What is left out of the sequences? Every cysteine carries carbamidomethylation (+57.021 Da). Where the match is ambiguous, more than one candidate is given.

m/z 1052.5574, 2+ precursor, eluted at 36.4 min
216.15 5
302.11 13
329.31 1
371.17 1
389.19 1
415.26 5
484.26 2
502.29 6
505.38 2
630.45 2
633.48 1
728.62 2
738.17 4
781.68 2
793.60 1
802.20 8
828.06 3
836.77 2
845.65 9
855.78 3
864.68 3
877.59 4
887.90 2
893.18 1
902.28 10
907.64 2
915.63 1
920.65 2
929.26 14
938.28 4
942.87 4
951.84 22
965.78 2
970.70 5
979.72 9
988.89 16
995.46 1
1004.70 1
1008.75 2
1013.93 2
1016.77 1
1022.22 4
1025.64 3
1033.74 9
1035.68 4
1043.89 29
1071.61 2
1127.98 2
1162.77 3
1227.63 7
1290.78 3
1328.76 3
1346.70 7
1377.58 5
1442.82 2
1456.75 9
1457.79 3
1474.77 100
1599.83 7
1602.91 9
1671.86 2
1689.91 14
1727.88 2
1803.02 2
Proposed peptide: SDVLSKPSQERPFKQETK [99%]
PTMs: none
Formula: C91H150N26O31
Precursor mass error: +2.0 ppm
Backbone bonds with an ion: 14 of 17
Taxon: Pogona vitticeps
Neutral mass: 2103.100 Da
Stretches of unproven order: S1-D2, P7-S8, P12-F13
Fragment annotation: 302.11 [b3], 415.26 [b4], 484.26 [b5-H2O], 502.29 [b5], 505.38 [y4], 633.48 [y5], 738.17 [y12^2], 802.20 [y13^2], 845.65 [y14^2], 864.68 [b15^2], 877.59 [y7], 902.28 [y15^2], 929.26 [b16^2], 951.84 [y16^2], 979.72 [b17^2], 1033.74 [y8], 1043.89 [precursor-H2O^2], 1071.61 [b10], 1162.77 [y9], 1227.63 [b11], 1290.78 [y10], 1456.75 [y12-H2O], 1474.77 [y12], 1599.83 [b14], 1602.91 [y13], 1671.86 [y14-H2O], 1689.91 [y14], 1803.02 [y15]

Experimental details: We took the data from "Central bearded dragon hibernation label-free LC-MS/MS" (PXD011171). Organism of origin: Pogona vitticeps. Proteins were subjected to digestion with trypsin. For these measurements the instrument was Orbitrap Fusion Lumos. Expect fragment mass errors of up to 0.5 m/z.